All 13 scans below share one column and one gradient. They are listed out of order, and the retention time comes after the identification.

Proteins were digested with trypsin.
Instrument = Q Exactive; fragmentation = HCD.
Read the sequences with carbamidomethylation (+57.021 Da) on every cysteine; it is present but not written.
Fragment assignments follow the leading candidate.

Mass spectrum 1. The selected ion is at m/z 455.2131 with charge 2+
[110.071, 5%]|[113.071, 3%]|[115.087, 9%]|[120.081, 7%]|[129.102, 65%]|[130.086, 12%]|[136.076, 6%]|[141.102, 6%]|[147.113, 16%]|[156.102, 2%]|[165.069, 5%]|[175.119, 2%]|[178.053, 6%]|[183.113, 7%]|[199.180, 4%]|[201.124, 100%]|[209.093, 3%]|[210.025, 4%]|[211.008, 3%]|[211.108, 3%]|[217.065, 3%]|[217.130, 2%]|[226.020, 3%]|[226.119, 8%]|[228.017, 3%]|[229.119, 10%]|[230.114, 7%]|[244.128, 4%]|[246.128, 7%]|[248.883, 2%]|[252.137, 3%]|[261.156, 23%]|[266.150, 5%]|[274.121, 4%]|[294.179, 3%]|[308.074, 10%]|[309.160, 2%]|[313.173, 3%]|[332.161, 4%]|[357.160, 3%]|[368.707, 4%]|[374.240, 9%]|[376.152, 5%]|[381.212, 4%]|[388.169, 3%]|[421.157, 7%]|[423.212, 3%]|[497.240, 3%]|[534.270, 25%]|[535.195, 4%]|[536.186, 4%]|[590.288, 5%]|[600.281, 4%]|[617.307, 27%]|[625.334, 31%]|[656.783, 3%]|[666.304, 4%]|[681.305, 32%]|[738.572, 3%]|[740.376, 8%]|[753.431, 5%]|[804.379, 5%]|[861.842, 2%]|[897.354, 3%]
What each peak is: 147.113: y1 +K; 261.156: y2 +N; 374.240: y3 +L; 534.270: y4 +C; 681.305: y5 +M(ox); 229.119: b2 +DL; 376.152: b3 +M(ox); 536.186: b4 +C; 129.102: y1-18; 130.086: y1-17; 244.128: y2-17; 617.307: y5-64; 211.108: b2-18; 201.124: a2; 423.212: precursor-64(2+); 246.128: internal-CL-28; 274.121: internal-CL; 308.074: internal-M(ox)C; 421.157: internal-LM(ox)C
Proposed sequence: DLM(ox)CLNK (prob. 98%)
RT (min): 32.1

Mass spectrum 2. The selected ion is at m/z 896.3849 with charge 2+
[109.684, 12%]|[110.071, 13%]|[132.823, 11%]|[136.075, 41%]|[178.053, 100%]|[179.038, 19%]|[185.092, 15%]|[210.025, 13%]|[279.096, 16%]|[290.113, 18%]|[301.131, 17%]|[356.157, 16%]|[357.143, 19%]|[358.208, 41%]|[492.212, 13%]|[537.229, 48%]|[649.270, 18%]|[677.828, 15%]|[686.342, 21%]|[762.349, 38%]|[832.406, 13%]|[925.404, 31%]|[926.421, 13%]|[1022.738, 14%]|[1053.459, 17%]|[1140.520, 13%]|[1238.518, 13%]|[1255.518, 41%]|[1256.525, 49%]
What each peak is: 537.229: y5; 301.131: b2 +HY; 649.270: b5 +GYQ; 762.349: b6 +L; 925.404: b7 +Y; 1053.459: b8 +Q; 1140.520: b9 +S; 1255.518: b10 +D; 279.096: y2-17; 1238.518: b10-17; 185.092: internal-PS; 356.157: internal-PSGN; 110.071: H immonium; 136.075: Y immonium; 1256.525: b10 M+1
Proposed sequence: HYGYQLYQSDPSGNY (prob. 99%)
RT (min): 42.4

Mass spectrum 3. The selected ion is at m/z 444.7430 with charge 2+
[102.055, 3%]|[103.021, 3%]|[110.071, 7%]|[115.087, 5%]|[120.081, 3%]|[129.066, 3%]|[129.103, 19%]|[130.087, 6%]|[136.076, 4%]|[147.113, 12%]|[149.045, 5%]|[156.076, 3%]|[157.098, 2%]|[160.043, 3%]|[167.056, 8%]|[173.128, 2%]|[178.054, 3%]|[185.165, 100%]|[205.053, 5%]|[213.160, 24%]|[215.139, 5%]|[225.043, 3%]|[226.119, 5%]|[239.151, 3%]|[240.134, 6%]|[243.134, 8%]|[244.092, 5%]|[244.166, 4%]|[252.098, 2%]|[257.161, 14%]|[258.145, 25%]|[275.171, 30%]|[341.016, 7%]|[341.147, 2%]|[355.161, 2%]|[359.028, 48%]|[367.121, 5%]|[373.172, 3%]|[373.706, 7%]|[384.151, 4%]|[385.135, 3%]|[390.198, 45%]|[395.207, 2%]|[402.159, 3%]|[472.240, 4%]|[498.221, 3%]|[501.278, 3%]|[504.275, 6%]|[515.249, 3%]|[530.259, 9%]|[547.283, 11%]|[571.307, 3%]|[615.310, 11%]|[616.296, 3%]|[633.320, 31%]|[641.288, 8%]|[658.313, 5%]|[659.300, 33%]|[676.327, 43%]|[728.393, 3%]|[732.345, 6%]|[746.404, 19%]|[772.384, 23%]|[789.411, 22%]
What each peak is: 147.113: y1 +K; 275.171: y2 +Q; 390.198: y3 +D; 547.283: y4 +R(cit); 676.327: y5 +E; 789.411: y6 +L; 395.207: y6(2+); 213.160: b2 +VL; 129.103: y1-18; 130.087: y1-17; 257.161: y2-18; 258.145: y2-17; 373.172: y3-17; 530.259: y4-17; 658.313: y5-18; 659.300: y5-17; 772.384: y6-17; 185.165: a2; 215.139: internal-LE-28; 243.134: internal-LE; 244.092: internal-DQ; 384.151: internal-ER(cit)D-18; 402.159: internal-ER(cit)D; 515.249: internal-LER(cit)D; 102.055: E immonium
Proposed sequence: VLER(cit)DQK (prob. 90%)
RT (min): 24.9

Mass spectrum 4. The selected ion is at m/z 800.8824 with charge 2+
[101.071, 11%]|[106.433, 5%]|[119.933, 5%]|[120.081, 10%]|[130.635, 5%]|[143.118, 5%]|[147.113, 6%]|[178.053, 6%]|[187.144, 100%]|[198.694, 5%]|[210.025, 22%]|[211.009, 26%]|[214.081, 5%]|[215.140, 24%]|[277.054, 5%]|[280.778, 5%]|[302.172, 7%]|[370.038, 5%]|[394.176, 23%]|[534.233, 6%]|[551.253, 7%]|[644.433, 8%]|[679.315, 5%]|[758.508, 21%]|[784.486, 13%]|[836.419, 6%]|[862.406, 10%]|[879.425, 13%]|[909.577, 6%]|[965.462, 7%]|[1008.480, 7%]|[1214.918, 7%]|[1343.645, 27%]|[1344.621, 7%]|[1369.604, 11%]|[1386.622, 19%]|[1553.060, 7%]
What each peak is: 147.113: y1 +K; 394.176: y3 +SC; 551.253: y4 +R(cit); 679.315: y5 +Q; 879.425: y7 +SL; 1008.480: y8 +E; 1386.622: y12; 215.140: b2 +TI; 302.172: b3 +S; 534.233: y4-17; 862.406: y7-17; 1369.604: y12-17; 187.144: a2; 101.071: Q immonium; 120.081: F immonium
Proposed sequence: TISGSFESLQR(cit)SCK (prob. 90%)
RT (min): 40.4

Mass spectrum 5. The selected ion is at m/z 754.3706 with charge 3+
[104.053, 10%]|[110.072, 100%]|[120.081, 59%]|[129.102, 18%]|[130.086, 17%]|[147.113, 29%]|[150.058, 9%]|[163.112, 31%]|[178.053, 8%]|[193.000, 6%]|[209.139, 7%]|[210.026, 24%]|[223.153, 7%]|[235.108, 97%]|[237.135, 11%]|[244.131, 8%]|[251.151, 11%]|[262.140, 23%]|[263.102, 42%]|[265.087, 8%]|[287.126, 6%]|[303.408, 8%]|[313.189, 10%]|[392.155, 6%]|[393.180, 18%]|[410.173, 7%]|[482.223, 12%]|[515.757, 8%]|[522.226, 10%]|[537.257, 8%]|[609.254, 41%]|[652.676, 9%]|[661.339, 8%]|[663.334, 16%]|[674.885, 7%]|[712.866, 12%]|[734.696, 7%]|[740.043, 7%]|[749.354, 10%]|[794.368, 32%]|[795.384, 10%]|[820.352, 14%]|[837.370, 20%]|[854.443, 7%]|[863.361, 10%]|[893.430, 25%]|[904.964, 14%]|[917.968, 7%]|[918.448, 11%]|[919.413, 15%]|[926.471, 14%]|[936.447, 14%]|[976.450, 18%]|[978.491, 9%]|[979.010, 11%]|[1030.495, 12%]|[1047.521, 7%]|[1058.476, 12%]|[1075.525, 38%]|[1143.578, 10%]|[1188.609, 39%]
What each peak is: 147.113: y1 +K; 262.140: y2 +D; 393.180: y3 +M; 522.226: y4 +E; 609.254: y5 +S; 837.370: y7 +AR(cit); 936.447: y8 +V; 537.257: y9(2+) +H; 926.471: y16(2+); 263.102: b2 +DF; 410.173: b3 +F; 863.361: b7; 976.450: b8 +L; 1075.525: b9 +V; 1188.609: b10 +L; 663.334: b11(2+) +H; 712.866: b12(2+) +V; 129.102: y1-18; 130.086: y1-17; 244.131: y2-18; 820.352: y7-17; 918.448: y8-18; 919.413: y8-17; 917.968: y16-17(2+); 392.155: b3-18; 235.108: a2; 1047.521: a9; 209.139: internal-HV-28; 237.135: internal-HV; 251.151: internal-LH; 104.053: M immonium; 110.072: H immonium; 120.081: F immonium
Proposed sequence: DFFTNHTLVLHVAR(cit)SEMDK (prob. 90%)
RT (min): 50.0

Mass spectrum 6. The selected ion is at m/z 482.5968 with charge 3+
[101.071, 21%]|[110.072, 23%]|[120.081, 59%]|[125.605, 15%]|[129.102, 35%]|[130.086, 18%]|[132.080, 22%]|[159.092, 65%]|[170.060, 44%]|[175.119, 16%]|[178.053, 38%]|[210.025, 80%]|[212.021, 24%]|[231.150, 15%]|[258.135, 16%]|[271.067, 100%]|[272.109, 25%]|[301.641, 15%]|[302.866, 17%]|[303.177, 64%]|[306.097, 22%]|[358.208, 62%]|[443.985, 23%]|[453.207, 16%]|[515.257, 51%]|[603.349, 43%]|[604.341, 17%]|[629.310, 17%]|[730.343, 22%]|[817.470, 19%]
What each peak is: 175.119: y1 +R; 303.177: y2 +Q; 515.257: y4 +PD; 258.135: y4(2+); 629.310: y5 +N; 730.343: y6 +T; 603.349: b5; 817.470: b7 +IT; 101.071: Q immonium; 120.081: F immonium
Proposed sequence: KDLVFITNPDQR (prob. 99%)
RT (min): 40.1

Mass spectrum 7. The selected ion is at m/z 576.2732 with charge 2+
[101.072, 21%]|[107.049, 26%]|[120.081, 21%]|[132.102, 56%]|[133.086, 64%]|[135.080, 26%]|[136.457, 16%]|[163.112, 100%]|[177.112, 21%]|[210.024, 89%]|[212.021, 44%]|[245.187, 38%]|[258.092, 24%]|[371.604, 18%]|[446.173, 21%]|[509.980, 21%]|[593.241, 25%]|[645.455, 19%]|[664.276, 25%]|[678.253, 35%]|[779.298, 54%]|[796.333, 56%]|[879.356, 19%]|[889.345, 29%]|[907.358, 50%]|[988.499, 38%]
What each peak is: 132.102: y1 +L; 245.187: y2 +L; 446.173: b4; 593.241: b5 +F; 664.276: b6 +A; 779.298: b7 +D; 907.358: b8 +Q; 889.345: b8-18; 678.253: internal-PCSFAD; 101.072: Q immonium; 120.081: F immonium
Proposed sequence: TPCSFADQLL (prob. 99%)
RT (min): 58.3

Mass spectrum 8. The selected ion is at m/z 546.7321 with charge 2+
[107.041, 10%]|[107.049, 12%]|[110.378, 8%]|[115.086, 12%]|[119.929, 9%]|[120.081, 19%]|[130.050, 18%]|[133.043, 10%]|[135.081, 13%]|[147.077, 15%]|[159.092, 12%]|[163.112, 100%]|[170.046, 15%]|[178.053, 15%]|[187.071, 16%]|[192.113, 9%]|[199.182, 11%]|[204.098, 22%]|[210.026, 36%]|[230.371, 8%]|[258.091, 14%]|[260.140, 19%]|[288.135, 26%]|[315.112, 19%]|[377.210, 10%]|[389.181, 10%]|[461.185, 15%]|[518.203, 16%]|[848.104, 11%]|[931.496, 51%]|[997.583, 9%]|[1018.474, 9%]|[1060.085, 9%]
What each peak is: 147.077: y1 +Q; 204.098: y2 +G; 461.185: y4 +PC; 518.203: y5 +G; 288.135: b2 +TW; 389.181: b3 +T; 130.050: y1-17; 187.071: y2-17; 260.140: a2; 315.112: internal-GPC; 133.043: C(cam) immonium; 159.092: W immonium
Proposed sequence: TWTWGPCGQ (prob. 99%)
RT (min): 53.6

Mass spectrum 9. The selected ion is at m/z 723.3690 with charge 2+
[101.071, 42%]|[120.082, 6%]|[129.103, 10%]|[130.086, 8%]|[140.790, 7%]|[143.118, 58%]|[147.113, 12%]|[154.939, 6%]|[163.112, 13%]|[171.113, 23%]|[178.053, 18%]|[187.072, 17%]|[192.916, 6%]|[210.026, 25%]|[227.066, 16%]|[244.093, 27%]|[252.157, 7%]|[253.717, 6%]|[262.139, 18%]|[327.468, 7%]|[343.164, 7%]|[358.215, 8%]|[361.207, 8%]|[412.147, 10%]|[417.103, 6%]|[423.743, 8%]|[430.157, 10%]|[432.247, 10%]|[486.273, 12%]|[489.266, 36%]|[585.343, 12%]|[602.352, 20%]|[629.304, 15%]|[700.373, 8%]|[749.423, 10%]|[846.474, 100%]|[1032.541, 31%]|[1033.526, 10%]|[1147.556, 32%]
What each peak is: 147.113: y1 +K; 262.139: y2 +D; 361.207: y3 +V; 432.247: y4 +A; 489.266: y5 +G; 602.352: y6 +L; 749.423: y7 +F; 846.474: y8 +P; 423.743: y8(2+); 1032.541: y10 +GE; 1147.556: y11 +D; 171.113: b2 +GI; 129.103: y1-18; 130.086: y1-17; 629.304: y12-18(2+); 143.118: a2; 187.072: internal-GE; 244.093: internal-QD; 343.164: internal-GAVD; 358.215: internal-PFL; 430.157: internal-QDGE; 486.273: internal-PFLGA; 585.343: internal-PFLGAV; 101.071: Q immonium; 120.082: F immonium
Proposed sequence: GIQDGEPFLGAVDK (prob. 99%)
RT (min): 48.9

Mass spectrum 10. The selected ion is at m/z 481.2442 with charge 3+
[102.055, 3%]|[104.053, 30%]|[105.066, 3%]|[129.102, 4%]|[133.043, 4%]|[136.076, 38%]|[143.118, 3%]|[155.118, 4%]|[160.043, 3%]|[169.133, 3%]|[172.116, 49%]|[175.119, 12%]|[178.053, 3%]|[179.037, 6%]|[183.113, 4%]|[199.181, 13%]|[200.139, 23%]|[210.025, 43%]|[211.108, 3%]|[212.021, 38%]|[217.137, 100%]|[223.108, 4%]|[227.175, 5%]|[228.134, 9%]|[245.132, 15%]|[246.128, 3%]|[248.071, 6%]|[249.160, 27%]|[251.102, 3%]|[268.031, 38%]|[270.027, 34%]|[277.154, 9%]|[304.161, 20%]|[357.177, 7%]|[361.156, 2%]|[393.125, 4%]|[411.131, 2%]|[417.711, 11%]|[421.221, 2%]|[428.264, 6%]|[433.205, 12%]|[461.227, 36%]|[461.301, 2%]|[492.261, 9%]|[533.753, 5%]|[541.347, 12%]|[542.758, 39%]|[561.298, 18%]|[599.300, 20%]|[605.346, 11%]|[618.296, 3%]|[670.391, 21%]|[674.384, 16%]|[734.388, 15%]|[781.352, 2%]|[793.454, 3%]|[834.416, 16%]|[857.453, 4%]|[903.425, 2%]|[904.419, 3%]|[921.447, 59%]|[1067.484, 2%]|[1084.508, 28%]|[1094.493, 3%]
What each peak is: 175.119: y1 +R; 304.161: y2 +E; 433.205: y3 +E; 561.298: y4 +K; 674.384: y5 +L; 834.416: y6 +C; 417.711: y6(2+); 921.447: y7 +S; 461.227: y7(2+); 1084.508: y8 +Y; 542.758: y8(2+); 599.300: y9(2+) +I; 245.132: b2 +MI; 904.419: y7-17; 1067.484: y8-17; 533.753: y8-18(2+); 217.137: a2; 199.181: internal-II-28; 223.108: internal-YS-28; 227.175: internal-II; 248.071: internal-SC; 249.160: internal-IY-28; 251.102: internal-YS; 277.154: internal-IY; 361.156: internal-SCL; 393.125: internal-YSC-18; 411.131: internal-YSC; 102.055: E immonium; 104.053: M immonium; 133.043: C(cam) immonium; 136.076: Y immonium
Proposed sequence: MIIYSCLKEER (prob. 99%)
RT (min): 37.9

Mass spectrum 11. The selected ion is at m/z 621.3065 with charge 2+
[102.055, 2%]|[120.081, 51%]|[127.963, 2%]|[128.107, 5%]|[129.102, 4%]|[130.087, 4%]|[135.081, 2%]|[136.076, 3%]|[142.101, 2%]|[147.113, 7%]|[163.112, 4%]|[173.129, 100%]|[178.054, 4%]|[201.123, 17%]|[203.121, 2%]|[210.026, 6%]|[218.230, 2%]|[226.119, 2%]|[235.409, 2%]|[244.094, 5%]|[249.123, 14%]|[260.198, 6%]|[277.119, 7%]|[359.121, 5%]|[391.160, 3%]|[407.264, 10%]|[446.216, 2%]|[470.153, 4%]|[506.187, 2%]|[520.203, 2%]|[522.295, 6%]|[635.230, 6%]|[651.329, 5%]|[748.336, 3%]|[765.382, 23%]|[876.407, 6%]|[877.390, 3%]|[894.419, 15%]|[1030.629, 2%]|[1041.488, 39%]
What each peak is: 147.113: y1 +K; 260.198: y2 +L; 407.264: y3 +F; 522.295: y4 +D; 651.329: y5 +E; 765.382: y6 +N; 894.419: y7 +E; 1041.488: y8 +F; 201.123: b2 +SI; 129.102: y1-18; 130.087: y1-17; 876.407: y7-18; 877.390: y7-17; 173.129: a2; 244.094: internal-EN; 249.123: internal-FE-28; 277.119: internal-FE; 359.121: internal-NED; 391.160: internal-FEN; 506.187: internal-NEDF; 520.203: internal-FENE; 102.055: E immonium; 120.081: F immonium
Proposed sequence: SIFENEDFLK (prob. 99%)
RT (min): 51.9

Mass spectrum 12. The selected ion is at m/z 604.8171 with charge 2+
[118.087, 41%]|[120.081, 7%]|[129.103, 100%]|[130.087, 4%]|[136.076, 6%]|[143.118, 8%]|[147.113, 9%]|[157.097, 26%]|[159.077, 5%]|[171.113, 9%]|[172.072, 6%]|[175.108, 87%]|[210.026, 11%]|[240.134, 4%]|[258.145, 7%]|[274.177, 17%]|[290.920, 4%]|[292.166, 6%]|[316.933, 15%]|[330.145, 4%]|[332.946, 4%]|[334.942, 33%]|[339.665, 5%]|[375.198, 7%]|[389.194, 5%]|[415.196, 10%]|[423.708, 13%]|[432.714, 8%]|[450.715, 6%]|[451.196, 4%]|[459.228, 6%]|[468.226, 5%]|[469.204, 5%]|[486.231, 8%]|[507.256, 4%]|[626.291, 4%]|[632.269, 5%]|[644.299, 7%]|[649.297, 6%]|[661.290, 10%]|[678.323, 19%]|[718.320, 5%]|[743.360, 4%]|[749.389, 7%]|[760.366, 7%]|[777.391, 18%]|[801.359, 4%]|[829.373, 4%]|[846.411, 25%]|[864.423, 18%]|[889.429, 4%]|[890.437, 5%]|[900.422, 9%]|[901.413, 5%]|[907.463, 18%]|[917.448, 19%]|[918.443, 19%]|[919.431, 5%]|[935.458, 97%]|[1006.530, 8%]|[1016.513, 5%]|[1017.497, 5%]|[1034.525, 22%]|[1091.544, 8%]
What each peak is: 118.087: y1 +V; 175.108: y2 +G; 274.177: y3 +V; 292.166: b2 +KY; 507.256: b4 +SQ; 678.323: b6 +GN; 339.665: b6(2+); 777.391: b7 +V; 389.194: b7(2+); 864.423: b8 +S; 432.714: b8(2+); 935.458: b9 +A; 1034.525: b10 +V; 1091.544: b11 +G; 157.097: y2-18; 661.290: b6-17; 760.366: b7-17; 846.411: b8-18; 423.708: b8-18(2+); 917.448: b9-18; 918.443: b9-17; 459.228: b9-18(2+); 1016.513: b10-18; 1017.497: b10-17; 749.389: a7; 907.463: a9; 1006.530: a10; 143.118: internal-AV-28; 159.077: internal-SA; 171.113: internal-AV; 172.072: internal-GN; 240.134: internal-VSA-18; 258.145: internal-VSA; 136.076: Y immonium
Proposed sequence: KYSQGNVSAVGV (prob. 99%)
RT (min): 34.2

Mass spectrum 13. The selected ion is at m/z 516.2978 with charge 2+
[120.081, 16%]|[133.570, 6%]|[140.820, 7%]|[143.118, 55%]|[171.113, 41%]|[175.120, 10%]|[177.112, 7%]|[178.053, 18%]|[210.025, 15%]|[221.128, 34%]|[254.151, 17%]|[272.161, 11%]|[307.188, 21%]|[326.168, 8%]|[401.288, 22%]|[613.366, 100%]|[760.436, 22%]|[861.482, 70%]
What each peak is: 175.120: y1 +R; 401.288: y3 +II; 613.366: y5 +PD; 307.188: y5(2+); 760.436: y6 +F; 861.482: y7 +T; 171.113: b2 +AV; 272.161: b3 +T; 254.151: b3-18; 143.118: a2; 120.081: F immonium
Proposed sequence: AVTFPDIIR (prob. 99%)
RT (min): 50.8